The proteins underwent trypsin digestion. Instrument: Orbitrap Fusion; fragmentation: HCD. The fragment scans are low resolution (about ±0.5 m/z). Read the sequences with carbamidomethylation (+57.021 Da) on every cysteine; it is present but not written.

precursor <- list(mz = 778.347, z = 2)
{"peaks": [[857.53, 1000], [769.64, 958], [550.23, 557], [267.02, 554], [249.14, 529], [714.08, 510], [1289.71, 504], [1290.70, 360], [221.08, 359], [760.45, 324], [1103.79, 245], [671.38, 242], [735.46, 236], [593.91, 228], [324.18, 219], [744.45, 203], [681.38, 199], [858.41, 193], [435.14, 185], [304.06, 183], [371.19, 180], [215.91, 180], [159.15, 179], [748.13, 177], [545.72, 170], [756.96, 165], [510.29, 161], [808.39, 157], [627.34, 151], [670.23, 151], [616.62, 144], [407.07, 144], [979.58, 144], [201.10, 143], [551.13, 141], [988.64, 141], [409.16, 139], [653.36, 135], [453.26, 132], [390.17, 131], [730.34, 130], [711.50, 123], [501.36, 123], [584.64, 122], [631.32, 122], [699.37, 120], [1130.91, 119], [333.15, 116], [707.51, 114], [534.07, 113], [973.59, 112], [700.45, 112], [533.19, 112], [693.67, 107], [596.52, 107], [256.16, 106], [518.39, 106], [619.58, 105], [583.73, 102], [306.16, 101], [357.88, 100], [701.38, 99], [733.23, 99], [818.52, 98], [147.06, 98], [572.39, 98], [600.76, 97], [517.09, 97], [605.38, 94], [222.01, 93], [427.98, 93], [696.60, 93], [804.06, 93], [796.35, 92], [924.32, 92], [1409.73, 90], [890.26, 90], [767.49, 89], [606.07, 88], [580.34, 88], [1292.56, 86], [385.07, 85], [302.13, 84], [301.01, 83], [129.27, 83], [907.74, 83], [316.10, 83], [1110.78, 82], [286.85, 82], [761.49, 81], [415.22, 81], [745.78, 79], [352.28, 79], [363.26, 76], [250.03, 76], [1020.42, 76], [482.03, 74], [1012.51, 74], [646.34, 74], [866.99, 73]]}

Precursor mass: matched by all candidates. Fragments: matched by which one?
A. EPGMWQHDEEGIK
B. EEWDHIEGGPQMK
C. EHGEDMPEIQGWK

C.

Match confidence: high
Explained peaks: 857.53 -> y7; 769.64 -> prec-H2O++; 550.23 -> b5-H2O; 267.02 -> b2; 249.14 -> b2-H2O; 714.08 -> y12++; 1289.71 -> y11; 1290.70 -> y11 13C; 760.45 -> y6; 324.18 -> b3; 681.38 -> b6-H2O; 858.41 -> y7 13C; 435.14 -> b4-H2O; 159.15 -> immonium W; 551.13 -> b5-H2O 13C; 988.64 -> y8; 453.26 -> b4; 631.32 -> y5; 699.37 -> b6; 333.15 -> y2; 518.39 -> y4; 306.16 -> b3-H2O; 147.06 -> y1; 796.35 -> b7; 1409.73 -> b12; 761.49 -> y6 13C; 1020.42 -> b9-H2O